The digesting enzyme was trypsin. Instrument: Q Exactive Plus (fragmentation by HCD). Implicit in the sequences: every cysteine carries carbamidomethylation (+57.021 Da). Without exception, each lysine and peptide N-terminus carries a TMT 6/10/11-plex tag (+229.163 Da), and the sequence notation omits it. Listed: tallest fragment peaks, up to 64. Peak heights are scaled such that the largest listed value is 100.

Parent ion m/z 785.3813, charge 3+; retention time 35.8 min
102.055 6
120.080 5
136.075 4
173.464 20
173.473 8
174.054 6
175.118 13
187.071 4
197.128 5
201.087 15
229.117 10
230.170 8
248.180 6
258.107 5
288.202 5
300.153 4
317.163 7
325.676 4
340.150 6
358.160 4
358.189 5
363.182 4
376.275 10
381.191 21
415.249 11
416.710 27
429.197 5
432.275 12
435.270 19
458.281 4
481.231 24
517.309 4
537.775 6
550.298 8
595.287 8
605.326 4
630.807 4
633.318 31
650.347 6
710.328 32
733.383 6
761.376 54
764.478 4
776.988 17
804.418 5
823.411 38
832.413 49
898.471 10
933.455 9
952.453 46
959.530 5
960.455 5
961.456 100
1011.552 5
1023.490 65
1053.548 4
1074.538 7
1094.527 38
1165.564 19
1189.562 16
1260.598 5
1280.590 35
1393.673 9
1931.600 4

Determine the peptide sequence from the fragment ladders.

The neutral mass calculated from the precursor m/z 785.3813 and charge 3+ is 2353.122 Da.

y ladder, read from the C-terminal end, beginning with water plus a proton (19.018):
y1 175.118: +156.100 = R
y2 288.202: +113.084 = L/I
y3 435.270: +147.068 = F
y4 550.298: +115.028 = D
y5 710.328: +160.030 = C(+57.02)
y6 823.411: +113.083 = L/I
y7 952.453: +129.042 = E
y8 1023.490: +71.037 = A
y9 1094.527: +71.037 = A
y10 1165.564: +71.037 = A
y11 1280.590: +115.026 = D
y12 1393.673: +113.083 = L/I
Mass difference, last y ion to MH+: 960.46 = a gap (residues unknown)

b ions in order from the N-terminus, measured from a proton (1.007):
b2 415.249: +414.242 = perhaps A + N, or G + Q, after taking off the terminal +229.16 (order unknown)
b 633.318: +218.069 = perhaps A + M(+15.99), or M + S (order unknown)
b 761.376: +128.058 = Q
b 832.413: +71.037 = A
b 961.456: +129.043 = E
b 1074.538: +113.082 = L/I
b 1189.562: +115.024 = D
b 1260.598: +71.036 = A

What the steps support is [gap 414.242][gap 218.069]QAELDAAAELCDFLR; they leave the rest open. L is written for L/I.

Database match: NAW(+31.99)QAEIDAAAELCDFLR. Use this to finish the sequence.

414.242 = (+229.16)-NA (calculated 414.243)
218.069 = W(+31.99) (calculated 218.069)
Its calculated mass is 2353.121 Da, and the precursor gives 2353.122.

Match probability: 90%
Fragment ions:
* 175.12 = y1
* 288.20 = y2
* 435.27 = y3
* 550.30 = y4
* 710.33 = y5
* 823.41 = y6
* 952.45 = y7
* 1023.49 = y8
* 1094.53 = y9
* 1165.56 = y10
* 1280.59 = y11
* 1393.67 = y12
* 415.25 = b2
* 633.32 = b3
* 761.38 = b4
* 832.41 = b5
* 961.46 = b6
* 1074.54 = b7
* 1189.56 = b8
* 1260.60 = b9
* 605.33 = a3
* 733.38 = a4
* 804.42 = a5
* 933.46 = a6
* 187.07 = internal-DA
* 201.09 = internal-AE
* 229.12 = internal-ID
* 258.11 = internal-DAA
* 300.15 = internal-IDA
* 340.15 = internal-EID-H2O
* 358.16 = internal-EID
* 429.20 = internal-AEID
* 102.06 = imm(E)
* 120.08 = imm(F)
* 230.17 = tag ion